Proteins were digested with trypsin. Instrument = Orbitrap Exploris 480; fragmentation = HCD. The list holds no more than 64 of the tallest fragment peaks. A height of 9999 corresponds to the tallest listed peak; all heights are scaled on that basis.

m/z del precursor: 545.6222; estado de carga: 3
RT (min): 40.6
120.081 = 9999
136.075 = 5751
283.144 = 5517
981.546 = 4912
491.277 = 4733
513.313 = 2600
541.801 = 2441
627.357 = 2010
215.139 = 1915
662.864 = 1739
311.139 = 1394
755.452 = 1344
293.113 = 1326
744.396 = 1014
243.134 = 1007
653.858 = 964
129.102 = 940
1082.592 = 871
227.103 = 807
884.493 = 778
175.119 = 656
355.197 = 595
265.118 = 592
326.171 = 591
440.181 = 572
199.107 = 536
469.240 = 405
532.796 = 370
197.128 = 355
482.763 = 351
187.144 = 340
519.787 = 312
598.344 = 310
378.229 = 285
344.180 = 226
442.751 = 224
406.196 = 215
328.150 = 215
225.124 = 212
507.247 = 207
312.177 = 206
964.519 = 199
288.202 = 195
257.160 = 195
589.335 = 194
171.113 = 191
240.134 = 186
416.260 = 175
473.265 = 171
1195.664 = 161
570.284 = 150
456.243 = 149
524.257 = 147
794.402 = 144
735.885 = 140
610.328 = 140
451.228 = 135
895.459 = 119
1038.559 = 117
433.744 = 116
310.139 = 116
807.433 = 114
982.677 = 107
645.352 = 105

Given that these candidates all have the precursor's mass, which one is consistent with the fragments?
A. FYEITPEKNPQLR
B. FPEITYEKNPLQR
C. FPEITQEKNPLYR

Option A: FYEITPEKNPQLR.

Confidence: 99%
Peak identities: 175.119 -> y1; 288.202 -> y2; 416.260 -> y3; 513.313 -> y4; 257.160 -> y4(2+); 627.357 -> y5; 755.452 -> y6; 378.229 -> y6(2+); 884.493 -> y7; 442.751 -> y7(2+); 981.546 -> y8; 491.277 -> y8(2+); 1082.592 -> y9; 541.801 -> y9(2+); 598.344 -> y10(2+); 662.864 -> y11(2+); 744.396 -> y12(2+); 311.139 -> b2; 440.181 -> b3; 610.328 -> y5-NH3; 433.744 -> y7-H2O(2+); 964.519 -> y8-NH3; 482.763 -> y8-NH3(2+); 532.796 -> y9-H2O(2+); 589.335 -> y10-H2O(2+); 653.858 -> y11-H2O(2+); 735.885 -> y12-NH3(2+); 283.144 -> a2; 171.113 -> int TP-CO; 187.144 -> int IT-CO; 197.128 -> int IT-H2O; 199.107 -> int TP; 215.139 -> int IT; 225.124 -> int EI-H2O; 227.103 -> int PE; 243.134 -> int EI; 265.118 -> int YE-CO; 293.113 -> int YE; 310.139 -> int TPE-H2O; 326.171 -> int EIT-H2O; 328.150 -> int TPE; 344.180 -> int EIT; 355.197 -> int PEK; 406.196 -> int YEI; 456.243 -> int TPEK; 469.240 -> int PEKN; 507.247 -> int YEIT; 120.081 -> Imm-F; 136.075 -> Imm-Y